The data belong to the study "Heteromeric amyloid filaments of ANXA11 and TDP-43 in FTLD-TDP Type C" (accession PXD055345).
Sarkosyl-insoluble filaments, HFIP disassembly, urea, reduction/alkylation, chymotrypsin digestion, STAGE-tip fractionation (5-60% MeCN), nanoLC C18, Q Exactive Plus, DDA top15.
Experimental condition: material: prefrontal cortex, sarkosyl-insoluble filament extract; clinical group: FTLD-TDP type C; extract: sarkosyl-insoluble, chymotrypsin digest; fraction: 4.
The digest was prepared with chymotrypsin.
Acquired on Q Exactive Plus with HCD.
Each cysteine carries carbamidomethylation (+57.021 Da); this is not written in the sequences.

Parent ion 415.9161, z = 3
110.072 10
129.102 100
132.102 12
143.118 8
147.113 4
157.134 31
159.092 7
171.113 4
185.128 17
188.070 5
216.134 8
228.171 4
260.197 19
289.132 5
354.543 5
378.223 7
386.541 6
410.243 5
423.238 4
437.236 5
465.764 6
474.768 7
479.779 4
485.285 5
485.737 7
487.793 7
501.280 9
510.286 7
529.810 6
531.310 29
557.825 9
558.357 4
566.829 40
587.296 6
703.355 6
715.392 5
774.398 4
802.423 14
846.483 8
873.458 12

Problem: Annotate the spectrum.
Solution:
m/z 566.83: y11++
m/z 157.13: a2
m/z 531.31: y10++
m/z 260.20: y2
m/z 185.13: b2
m/z 132.10: y1
m/z 557.83: b11++
m/z 846.48: y8
m/z 378.22: y11+++
m/z 487.79: y9++
m/z 354.54: y10+++
m/z 410.24: p-NH3+++
m/z 558.36: y6

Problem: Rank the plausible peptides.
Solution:
- LASKCKGAAVKL, 99%